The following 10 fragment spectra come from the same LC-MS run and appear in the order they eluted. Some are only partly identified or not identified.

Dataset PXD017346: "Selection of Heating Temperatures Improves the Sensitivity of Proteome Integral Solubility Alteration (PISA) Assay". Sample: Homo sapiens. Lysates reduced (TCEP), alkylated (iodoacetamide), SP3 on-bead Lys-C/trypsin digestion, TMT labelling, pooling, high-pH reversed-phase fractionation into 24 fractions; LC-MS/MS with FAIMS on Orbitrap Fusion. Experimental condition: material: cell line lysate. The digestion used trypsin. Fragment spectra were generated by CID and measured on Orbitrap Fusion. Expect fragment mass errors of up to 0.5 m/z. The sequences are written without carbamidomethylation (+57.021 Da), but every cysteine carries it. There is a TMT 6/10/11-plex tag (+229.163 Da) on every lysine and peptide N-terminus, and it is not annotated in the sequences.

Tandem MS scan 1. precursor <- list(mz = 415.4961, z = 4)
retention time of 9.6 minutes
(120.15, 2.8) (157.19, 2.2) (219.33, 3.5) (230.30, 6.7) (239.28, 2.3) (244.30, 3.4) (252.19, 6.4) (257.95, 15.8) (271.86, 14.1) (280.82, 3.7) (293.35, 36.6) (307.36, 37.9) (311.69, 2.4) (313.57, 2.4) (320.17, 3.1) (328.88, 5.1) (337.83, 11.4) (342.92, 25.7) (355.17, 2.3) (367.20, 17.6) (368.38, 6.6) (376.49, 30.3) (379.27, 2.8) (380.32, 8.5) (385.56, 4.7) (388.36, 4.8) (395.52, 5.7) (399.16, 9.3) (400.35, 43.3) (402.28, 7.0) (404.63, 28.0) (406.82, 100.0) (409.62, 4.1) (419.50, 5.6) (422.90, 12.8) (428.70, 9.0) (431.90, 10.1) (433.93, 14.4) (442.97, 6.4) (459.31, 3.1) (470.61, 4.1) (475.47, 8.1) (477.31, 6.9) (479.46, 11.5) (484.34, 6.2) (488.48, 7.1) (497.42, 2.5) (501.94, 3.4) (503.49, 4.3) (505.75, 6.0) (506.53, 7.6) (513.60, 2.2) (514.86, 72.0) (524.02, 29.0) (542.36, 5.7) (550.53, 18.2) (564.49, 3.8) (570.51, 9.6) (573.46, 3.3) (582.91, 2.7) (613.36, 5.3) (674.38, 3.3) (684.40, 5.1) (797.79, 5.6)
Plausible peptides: not identified

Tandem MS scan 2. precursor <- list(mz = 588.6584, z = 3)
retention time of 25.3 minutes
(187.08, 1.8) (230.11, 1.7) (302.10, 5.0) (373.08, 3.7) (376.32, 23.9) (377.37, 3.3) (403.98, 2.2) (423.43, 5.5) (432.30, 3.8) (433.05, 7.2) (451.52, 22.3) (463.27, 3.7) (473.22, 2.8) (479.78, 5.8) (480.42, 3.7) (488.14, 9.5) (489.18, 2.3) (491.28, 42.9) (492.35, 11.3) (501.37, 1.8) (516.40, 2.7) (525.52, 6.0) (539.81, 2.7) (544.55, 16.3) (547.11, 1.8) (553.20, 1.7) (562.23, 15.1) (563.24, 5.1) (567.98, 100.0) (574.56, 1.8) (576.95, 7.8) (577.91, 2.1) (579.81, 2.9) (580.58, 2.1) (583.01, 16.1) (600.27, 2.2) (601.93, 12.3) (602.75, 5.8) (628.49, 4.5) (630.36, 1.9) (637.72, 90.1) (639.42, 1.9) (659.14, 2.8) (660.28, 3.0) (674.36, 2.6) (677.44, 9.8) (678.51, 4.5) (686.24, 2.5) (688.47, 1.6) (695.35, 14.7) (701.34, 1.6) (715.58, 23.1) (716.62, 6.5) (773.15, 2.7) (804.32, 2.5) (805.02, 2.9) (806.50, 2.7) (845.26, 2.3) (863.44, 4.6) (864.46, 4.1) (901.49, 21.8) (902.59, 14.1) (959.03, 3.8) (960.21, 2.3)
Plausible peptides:
1. VTATLWGEDADK, probability 0.99
PTMs: only the fixed ones | Monoisotopic mass: 1762.9507 Da | Error: +1.5 ppm | From protein: Replication protein A 70 kDa DNA-binding subunit (RPA1, P27694)
Assignments: 376.32 y1 | 377.37 y1 isotope | 432.30 y6++ | 451.52 b6++ | 479.78 b7++ | 491.28 y2 | 492.35 y2 isotope | 501.37 b3 | 525.52 y7++ | 544.55 b8++ | 562.23 y3 | 563.24 y3 isotope | 583.01 precursor-H2O+++ | 601.93 b9++ | 637.72 b10++ | 677.44 y4 | 678.51 y4 isotope | 715.58 b5 | 716.62 b5 isotope | 806.50 y5 | 863.44 y6 | 901.49 b6 | 902.59 b6 isotope

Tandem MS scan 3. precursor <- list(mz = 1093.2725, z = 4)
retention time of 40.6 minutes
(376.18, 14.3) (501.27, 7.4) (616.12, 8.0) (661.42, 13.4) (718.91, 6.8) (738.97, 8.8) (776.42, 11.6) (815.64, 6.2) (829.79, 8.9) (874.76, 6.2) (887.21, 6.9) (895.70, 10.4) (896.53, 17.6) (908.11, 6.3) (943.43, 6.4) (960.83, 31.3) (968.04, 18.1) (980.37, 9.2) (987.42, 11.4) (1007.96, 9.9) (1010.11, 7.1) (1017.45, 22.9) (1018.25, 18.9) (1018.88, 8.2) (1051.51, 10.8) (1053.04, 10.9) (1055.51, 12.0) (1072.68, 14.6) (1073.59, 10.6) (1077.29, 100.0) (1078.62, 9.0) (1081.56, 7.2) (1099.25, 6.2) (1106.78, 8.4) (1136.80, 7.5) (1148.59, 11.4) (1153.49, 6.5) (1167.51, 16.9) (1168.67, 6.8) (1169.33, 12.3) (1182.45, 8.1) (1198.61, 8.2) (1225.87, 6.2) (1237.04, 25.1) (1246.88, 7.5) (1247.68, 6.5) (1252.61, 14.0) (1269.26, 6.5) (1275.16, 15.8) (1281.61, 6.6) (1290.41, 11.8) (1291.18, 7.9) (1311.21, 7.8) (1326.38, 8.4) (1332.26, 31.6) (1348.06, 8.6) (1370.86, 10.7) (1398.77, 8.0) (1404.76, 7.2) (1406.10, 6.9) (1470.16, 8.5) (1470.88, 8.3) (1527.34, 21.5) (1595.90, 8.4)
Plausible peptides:
1. RDDSN[Deamidated]ESDVVESLDEIYHTGTFAQIHEM[Oxidation]QDLGDK as its M+1 isotope, probability 0.85
PTMs: deamidation on N5 and oxidation on M28 | Monoisotopic mass: 4368.0382 Da | From protein: Lon protease homolog, mitochondrial (LONP1, P36776)
Assignments: 376.18 y1 | 501.27 b2 | 616.12 b3 | 661.42 y4 | 738.97 b11++ | 776.42 y5 | 815.64 y12++ | 896.53 b14++ | 960.83 b15++ | 968.04 y15++ | 1017.45 b7-NH3 or b16++ | 1051.51 y7 | 1099.25 b17++ | 1167.51 b18++ | 1198.61 b29+++ | 1237.04 b30+++ | 1246.88 b20++ | 1332.26 b33+++ | 1370.86 b22++ | 1406.10 b23++ | 1470.16 b24++

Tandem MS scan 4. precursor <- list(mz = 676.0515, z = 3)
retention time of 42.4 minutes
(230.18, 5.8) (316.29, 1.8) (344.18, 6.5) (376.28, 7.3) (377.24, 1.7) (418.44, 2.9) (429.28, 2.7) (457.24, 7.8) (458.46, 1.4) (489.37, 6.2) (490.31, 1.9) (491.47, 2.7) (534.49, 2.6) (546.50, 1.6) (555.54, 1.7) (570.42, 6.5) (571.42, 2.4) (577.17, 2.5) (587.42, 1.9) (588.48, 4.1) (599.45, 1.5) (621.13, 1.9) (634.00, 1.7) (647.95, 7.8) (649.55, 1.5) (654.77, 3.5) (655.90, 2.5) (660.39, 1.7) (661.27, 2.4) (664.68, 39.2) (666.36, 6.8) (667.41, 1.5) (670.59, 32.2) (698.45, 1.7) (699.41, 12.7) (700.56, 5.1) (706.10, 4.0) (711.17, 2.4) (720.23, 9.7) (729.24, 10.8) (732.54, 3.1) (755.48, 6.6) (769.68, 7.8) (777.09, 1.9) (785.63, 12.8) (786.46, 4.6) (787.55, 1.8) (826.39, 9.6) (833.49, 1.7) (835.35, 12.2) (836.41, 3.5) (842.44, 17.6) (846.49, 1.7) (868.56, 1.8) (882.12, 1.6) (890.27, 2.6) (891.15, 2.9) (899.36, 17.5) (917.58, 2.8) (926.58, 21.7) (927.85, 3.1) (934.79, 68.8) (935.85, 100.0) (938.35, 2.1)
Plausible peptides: no confident match

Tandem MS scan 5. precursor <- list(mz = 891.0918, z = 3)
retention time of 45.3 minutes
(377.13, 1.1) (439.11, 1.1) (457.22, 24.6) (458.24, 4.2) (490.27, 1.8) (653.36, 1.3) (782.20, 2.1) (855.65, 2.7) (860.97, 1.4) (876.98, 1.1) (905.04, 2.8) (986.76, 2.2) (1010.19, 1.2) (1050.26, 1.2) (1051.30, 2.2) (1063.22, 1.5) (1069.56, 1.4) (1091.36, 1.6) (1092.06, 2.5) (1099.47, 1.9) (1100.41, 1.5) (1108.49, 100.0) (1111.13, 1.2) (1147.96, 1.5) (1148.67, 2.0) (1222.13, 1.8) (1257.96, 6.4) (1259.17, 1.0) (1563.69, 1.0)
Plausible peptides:
1. FLYGCQAPTICFVYQDPQGR + a sodium ion in place of a proton (+21.982 Da) (site open), probability 0.40
Assignments: 457.22 y4 | 458.24 y4 isotope | 1108.49 b16++

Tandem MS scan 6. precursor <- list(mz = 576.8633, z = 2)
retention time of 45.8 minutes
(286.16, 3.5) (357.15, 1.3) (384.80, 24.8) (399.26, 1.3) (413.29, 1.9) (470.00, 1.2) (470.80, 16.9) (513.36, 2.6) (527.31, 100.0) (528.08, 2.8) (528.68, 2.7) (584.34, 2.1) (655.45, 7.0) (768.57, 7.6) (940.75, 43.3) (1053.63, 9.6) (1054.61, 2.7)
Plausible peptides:
1. LLAVAATAPP, probability 0.55
Assignments: 527.31 y6 or b3 | 768.57 b6 | 940.75 b8

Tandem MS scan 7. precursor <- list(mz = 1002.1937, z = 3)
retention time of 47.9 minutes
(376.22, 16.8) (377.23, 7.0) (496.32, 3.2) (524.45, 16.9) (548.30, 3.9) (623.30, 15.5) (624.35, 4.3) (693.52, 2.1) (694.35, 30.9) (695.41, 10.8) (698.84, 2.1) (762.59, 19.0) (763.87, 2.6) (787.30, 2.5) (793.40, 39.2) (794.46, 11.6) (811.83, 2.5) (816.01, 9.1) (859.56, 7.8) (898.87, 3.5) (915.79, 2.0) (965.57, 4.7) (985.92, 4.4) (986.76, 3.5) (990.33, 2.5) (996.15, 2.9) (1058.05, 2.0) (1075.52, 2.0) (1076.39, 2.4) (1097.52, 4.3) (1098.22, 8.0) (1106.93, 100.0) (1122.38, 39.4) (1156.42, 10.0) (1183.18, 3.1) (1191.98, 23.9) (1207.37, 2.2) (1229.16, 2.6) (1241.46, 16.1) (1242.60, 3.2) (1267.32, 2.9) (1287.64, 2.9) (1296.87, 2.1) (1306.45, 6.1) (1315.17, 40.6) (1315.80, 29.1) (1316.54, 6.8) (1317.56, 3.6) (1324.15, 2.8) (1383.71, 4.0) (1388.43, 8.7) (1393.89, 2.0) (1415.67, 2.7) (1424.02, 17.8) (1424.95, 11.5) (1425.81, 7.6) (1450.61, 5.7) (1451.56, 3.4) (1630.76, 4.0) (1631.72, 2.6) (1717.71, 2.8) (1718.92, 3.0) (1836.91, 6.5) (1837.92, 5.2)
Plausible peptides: no reliable match

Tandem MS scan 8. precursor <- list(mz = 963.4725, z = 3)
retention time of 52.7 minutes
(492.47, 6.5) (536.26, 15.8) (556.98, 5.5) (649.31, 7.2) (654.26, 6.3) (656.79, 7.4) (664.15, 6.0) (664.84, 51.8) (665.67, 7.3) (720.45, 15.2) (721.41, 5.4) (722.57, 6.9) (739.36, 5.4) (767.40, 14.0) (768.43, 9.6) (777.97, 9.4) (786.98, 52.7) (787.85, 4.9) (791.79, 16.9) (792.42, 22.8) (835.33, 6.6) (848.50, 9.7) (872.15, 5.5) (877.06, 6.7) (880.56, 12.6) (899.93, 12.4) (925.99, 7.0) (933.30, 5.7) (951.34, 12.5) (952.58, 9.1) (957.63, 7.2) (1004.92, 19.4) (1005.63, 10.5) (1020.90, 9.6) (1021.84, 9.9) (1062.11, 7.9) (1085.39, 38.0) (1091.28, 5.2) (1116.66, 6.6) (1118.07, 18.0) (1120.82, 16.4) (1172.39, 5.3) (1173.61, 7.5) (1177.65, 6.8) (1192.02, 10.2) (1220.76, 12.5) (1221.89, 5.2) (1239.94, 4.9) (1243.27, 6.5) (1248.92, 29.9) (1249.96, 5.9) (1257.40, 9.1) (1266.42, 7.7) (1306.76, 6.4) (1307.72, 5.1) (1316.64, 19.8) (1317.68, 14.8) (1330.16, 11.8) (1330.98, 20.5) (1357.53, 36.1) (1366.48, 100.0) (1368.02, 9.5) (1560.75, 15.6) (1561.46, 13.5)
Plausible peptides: no reliable match

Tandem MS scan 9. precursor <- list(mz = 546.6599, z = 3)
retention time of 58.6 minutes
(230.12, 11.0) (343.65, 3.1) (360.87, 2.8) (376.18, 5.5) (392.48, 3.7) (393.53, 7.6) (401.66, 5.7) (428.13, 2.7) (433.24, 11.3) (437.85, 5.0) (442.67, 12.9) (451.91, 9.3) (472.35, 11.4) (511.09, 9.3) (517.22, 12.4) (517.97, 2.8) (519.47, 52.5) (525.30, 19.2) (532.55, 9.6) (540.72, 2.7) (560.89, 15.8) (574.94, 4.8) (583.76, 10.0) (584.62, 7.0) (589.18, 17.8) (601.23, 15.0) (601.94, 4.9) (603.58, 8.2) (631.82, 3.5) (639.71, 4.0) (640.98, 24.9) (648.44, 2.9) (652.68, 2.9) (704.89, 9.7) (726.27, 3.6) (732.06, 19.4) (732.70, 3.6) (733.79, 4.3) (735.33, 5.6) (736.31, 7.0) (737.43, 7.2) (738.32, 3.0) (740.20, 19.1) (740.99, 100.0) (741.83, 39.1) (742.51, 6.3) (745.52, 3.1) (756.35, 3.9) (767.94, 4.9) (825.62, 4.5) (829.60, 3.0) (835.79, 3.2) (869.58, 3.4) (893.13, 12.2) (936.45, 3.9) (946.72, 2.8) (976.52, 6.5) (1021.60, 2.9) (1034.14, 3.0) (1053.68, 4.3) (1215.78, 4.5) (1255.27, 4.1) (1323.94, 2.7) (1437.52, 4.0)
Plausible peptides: no peptide assigned

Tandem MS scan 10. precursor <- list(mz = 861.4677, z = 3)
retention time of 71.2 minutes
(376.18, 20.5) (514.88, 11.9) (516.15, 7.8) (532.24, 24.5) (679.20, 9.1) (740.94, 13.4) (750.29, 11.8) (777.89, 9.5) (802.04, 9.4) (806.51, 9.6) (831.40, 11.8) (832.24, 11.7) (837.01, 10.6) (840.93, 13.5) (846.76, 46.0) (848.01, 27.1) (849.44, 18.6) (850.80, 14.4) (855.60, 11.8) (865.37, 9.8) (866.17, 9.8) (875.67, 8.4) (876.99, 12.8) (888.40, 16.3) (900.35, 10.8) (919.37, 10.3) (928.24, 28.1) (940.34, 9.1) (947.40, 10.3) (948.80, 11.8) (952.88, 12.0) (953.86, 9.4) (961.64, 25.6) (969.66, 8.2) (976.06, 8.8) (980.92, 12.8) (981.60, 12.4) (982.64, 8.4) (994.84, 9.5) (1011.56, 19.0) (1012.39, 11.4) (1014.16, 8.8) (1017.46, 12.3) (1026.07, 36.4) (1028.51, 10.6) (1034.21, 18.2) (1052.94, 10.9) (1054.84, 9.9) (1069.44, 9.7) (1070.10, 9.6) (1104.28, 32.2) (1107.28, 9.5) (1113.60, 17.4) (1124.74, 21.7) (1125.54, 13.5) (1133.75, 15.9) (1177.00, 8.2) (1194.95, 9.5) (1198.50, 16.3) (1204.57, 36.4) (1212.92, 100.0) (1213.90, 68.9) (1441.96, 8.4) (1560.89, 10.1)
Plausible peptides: not identified